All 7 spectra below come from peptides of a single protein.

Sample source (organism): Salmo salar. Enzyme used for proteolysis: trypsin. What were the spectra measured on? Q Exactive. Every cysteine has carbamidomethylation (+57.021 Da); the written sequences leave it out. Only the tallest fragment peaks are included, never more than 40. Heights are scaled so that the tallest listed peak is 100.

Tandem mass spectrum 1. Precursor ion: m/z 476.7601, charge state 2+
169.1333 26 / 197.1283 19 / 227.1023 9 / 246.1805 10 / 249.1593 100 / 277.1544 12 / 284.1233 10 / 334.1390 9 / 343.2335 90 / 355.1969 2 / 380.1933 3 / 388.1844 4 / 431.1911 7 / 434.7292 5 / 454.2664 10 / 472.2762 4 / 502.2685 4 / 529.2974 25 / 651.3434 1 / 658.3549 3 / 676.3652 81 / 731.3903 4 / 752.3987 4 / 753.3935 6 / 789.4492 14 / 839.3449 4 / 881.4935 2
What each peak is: y2 at 246.1805, y3 at 343.2335, y4 at 472.2762, y5 at 529.2974, y6 at 676.3652, y7 at 789.4492, b2 at 277.1544, y4-H2O at 454.2664, y6-H2O at 658.3549, a2 at 249.1593, internal-PV-CO at 169.1333, internal-PV at 197.1283, internal-EP at 227.1023, internal-GEP at 284.1233, internal-FGE at 334.1390, internal-FGEP at 431.1911
Call: YLFGEPVK
Confidence: very high

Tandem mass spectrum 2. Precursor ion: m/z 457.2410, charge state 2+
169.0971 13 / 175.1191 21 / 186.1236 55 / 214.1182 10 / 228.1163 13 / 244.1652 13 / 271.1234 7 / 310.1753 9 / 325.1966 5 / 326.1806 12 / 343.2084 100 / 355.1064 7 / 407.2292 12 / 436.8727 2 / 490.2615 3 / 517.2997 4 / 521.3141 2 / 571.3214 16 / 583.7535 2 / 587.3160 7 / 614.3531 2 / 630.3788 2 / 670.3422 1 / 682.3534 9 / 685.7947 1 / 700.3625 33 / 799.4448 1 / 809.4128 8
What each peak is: y1 at 175.1191, y3 at 343.2084, y5 at 571.3214, y6 at 700.3625, b2 at 214.1182, y3-H2O at 325.1966, y3-NH3 at 326.1806, y6-H2O at 682.3534, a2 at 186.1236, internal-PA at 169.0971
Call: NVELDPAR
Confidence: very high

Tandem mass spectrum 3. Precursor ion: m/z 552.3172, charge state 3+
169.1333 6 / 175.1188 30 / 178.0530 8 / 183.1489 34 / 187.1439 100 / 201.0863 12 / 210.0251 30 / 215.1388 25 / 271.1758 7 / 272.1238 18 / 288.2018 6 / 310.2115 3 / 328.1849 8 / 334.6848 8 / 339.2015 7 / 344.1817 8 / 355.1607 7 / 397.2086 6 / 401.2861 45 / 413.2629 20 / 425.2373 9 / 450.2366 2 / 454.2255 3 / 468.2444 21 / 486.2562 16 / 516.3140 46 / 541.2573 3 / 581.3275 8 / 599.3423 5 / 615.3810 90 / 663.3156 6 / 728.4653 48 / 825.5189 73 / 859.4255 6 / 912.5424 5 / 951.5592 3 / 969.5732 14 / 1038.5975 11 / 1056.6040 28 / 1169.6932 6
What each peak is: y1 at 175.1188, y2 at 288.2018, y3 at 401.2861, y4 at 516.3140, y5 at 615.3810, y6 at 728.4653, y7 at 825.5189, y7++ at 413.2629, y8 at 912.5424, y9 at 969.5732, y10 at 1056.6040, y11 at 1169.6932, b2 at 215.1388, b3 at 344.1817, b5 at 486.2562, b6 at 599.3423, y2-NH3 at 271.1758, y9-H2O at 951.5592, y10-H2O at 1038.5975, b4-H2O at 397.2086, b5-H2O at 468.2444, b6-H2O at 581.3275, a2 at 187.1439, internal-EA at 201.0863, internal-EAA at 272.1238, internal-PLV at 310.2115, internal-LVD at 328.1849, internal-PLVD at 425.2373
Call: TIEAAISGSPLVDLLR
Confidence: very high

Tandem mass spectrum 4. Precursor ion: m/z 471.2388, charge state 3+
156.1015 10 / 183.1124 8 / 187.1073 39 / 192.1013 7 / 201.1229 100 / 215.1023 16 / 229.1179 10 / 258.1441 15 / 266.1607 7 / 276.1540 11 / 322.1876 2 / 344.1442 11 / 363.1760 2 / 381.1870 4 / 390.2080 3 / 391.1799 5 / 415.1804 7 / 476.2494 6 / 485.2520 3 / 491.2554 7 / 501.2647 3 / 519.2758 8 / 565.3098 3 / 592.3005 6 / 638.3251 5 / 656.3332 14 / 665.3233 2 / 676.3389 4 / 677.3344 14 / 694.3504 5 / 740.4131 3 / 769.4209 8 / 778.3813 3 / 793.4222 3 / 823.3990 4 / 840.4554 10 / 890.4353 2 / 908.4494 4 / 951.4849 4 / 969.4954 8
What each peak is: y2 at 276.1540, y3 at 391.1799, y4 at 519.2758, y5 at 656.3332, y6 at 769.4209, y7 at 840.4554, y8 at 969.4954, y8++ at 485.2520, y10++ at 592.3005, b2 at 229.1179, b3 at 344.1442, y2-H2O at 258.1441, y4-H2O at 501.2647, y5-H2O at 638.3251, y8-H2O at 951.4849, y8-H2O++ at 476.2494, a2 at 201.1229, internal-DV-CO at 187.1073, internal-DV at 215.1023, internal-HK at 266.1607, internal-ALH at 322.1876, internal-HKD at 381.1870, internal-DVEA at 415.1804
Call: DIDVEALHKDEK
Confidence: very high

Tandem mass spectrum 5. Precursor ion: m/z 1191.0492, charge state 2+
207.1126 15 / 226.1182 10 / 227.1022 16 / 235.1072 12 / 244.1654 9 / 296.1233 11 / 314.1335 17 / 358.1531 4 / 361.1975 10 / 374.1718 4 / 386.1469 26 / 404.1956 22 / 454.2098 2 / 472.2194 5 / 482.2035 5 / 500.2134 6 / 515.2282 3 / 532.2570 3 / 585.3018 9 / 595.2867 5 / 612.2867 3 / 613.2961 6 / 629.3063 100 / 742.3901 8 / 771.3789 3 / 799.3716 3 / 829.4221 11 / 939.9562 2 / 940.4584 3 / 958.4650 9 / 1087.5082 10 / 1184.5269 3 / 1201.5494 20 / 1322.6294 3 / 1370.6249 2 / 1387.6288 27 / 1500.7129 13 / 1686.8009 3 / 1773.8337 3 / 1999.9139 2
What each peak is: y2 at 244.1654, y3 at 404.1956, y4 at 532.2570, y5 at 629.3063, y6 at 742.3901, y7 at 829.4221, y8 at 958.4650, y9 at 1087.5082, y10 at 1201.5494, y11 at 1387.6288, y12 at 1500.7129, y13 at 1686.8009, y14 at 1773.8337, y16 at 1999.9139, b2 at 235.1072, y4-NH3 at 515.2282, y8-H2O at 940.4584, y10-NH3 at 1184.5269, a2 at 207.1126, internal-PQ at 226.1182, internal-PE at 227.1022, internal-PES-H2O at 296.1233, internal-PES at 314.1335, internal-FPE at 374.1718, internal-PQC at 386.1469, internal-PESW at 500.2134, internal-PESWL at 613.2961, internal-PESWLW at 799.3716
Call: SFFPESWLWNEESLPQCPK
Confidence: very high

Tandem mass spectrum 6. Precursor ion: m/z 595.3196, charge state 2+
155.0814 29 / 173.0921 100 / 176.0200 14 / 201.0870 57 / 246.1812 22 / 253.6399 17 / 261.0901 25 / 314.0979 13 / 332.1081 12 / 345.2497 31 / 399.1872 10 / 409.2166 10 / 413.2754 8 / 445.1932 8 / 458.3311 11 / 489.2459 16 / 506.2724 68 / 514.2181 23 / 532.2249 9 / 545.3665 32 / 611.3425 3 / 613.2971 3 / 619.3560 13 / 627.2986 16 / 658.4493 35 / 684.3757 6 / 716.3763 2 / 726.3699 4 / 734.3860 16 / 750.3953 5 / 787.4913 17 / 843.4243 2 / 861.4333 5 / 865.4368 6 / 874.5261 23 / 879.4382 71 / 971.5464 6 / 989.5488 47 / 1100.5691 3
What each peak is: y2 at 246.1812, y3 at 345.2497, y4 at 458.3311, y5 at 545.3665, y6 at 658.4493, y7 at 787.4913, y8 at 874.5261, y9 at 989.5488, b2 at 201.0870, y9-H2O at 971.5464, a2 at 173.0921, internal-EDS-H2O at 314.0979, internal-EDS at 332.1081, internal-LSIV at 413.2754, internal-DSEL at 445.1932
Call: AEDSELSIVVK
Confidence: very high

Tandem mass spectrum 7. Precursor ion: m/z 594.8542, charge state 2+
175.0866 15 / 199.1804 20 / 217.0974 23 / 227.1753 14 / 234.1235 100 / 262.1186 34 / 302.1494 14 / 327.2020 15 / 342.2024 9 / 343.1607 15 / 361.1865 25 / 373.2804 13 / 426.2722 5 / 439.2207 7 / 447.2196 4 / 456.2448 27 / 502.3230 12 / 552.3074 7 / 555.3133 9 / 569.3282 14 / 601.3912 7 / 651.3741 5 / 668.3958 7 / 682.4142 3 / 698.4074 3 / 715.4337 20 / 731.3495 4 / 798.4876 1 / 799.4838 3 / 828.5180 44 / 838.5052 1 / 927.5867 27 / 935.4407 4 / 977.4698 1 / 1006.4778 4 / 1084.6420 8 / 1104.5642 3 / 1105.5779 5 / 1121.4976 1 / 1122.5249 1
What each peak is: y3 at 373.2804, y4 at 502.3230, y5 at 601.3912, y6 at 715.4337, y7 at 828.5180, y8 at 927.5867, b2 at 262.1186, b3 at 361.1865, y6-NH3 at 698.4074, a2 at 234.1235, internal-LI-CO at 199.1804, internal-LI at 227.1753, internal-VLN at 327.2020, internal-VEL at 342.2024, internal-NVE at 343.1607, internal-VLNV at 426.2722, internal-LNVE at 456.2448
Call: NFVLNVELIK
Confidence: very high

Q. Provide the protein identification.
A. LOW QUALITY PROTEIN: complement C3 (LOC106586139, A0A1S3PMF1).